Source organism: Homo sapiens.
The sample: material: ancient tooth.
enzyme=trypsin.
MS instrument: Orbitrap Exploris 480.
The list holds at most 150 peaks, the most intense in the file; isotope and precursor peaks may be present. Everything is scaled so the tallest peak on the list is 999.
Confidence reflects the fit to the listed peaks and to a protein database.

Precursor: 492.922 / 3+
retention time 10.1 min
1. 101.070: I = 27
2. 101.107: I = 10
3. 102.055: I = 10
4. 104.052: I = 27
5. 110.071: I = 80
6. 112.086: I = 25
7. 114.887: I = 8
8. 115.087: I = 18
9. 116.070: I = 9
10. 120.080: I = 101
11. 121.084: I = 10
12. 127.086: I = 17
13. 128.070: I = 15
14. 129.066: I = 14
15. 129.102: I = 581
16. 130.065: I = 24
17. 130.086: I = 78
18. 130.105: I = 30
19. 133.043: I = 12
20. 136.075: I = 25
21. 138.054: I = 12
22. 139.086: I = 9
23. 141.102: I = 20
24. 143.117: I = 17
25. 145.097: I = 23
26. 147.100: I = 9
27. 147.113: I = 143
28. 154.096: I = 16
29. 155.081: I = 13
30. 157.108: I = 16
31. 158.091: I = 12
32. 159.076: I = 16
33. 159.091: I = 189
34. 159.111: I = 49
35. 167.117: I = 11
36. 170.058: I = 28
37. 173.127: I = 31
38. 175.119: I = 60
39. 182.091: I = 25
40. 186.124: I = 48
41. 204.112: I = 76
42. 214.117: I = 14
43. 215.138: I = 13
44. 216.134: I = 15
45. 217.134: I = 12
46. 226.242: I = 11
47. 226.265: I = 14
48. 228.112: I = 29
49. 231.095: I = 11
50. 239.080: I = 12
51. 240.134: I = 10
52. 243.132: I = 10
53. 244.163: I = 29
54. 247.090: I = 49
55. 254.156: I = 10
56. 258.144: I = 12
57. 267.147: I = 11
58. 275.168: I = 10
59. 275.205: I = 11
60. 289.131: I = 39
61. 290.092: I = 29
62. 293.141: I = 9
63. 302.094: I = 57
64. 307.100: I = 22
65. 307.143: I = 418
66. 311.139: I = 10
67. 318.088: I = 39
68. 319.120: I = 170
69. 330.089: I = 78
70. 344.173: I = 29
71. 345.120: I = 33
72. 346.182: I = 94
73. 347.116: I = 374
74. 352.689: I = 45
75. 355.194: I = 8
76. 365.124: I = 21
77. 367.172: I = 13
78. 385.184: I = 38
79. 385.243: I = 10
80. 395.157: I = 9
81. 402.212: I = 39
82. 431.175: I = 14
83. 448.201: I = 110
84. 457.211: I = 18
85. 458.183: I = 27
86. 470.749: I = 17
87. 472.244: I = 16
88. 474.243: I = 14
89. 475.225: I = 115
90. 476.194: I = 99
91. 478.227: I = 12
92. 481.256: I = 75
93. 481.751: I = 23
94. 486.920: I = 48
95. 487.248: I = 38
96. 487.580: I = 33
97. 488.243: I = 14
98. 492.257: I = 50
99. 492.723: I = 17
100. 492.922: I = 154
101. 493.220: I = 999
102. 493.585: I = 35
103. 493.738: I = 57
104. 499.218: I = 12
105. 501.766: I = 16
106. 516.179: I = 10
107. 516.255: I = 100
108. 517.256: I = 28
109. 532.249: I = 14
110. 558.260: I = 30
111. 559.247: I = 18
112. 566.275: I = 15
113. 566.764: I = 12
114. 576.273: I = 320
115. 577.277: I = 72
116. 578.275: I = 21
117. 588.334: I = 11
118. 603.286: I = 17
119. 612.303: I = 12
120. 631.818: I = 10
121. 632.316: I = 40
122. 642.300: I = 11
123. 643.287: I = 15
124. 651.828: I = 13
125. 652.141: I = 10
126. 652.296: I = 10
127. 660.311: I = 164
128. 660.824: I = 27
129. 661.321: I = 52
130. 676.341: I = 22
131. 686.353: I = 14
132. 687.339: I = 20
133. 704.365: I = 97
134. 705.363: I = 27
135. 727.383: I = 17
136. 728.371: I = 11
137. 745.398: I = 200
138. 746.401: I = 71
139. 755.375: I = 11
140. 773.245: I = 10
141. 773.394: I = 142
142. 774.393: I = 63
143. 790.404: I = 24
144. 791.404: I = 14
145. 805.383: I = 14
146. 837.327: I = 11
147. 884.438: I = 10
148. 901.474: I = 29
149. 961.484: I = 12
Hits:
1. RPFDSGLKTEGNR (confidence 0.99)
Chemical formula: C62H101N21O21
Calculated mass: 1475.7481 Da
Explained intensity: 34%
Source protein: Isoform IIa of Prolyl 4-hydroxylase subunit alpha-2 (P4HA2, O15460-2)
Neutral mass: 1475.744 Da
Residues whose order the peaks leave open: F3-D4, G11-N12
Peaks accounted for: 175.119 is y1, 346.182 is y3, 475.225 is y4, 576.273 is y5, 704.365 is y6, 352.689 is y6(2+), 481.256 is y9(2+), 612.303 is y11(2+), 660.824 is y12(2+), 516.255 is b4, 603.286 is b5, 660.311 is b6, 773.394 is b7, 901.474 is b8, 501.766 is b9(2+), 651.828 is b12(2+), 157.108 is y1-18, 158.091 is y1-17, 457.211 is y4-18, 558.260 is y5-18, 559.247 is y5-17, 686.353 is y6-18, 687.339 is y6-17, 344.173 is y6-17(2+), 472.244 is y9-18(2+), 293.141 is b5-18(2+), 642.300 is b6-18, 643.287 is b6-17, 755.375 is b7-18, 632.316 is a6, 745.398 is a7, 486.920 is p-18(3+), 487.248 is p-17(3+), 492.922 is p(3+), 240.134 is internal SGL-18, 258.144 is internal SGL, 101.107 is K immonium, 102.055 is E immonium, 112.086 is R-17 immonium, 120.080 is F immonium, 121.084 is F immonium iso1, 487.580 is p-17(3+) iso1, 517.256 is b4 iso1, 577.277 is y5 iso1, 578.275 is y5 iso2, 661.321 is b6 iso1, 705.363 is y6 iso1, 746.401 is a7 iso1, 774.393 is b7 iso1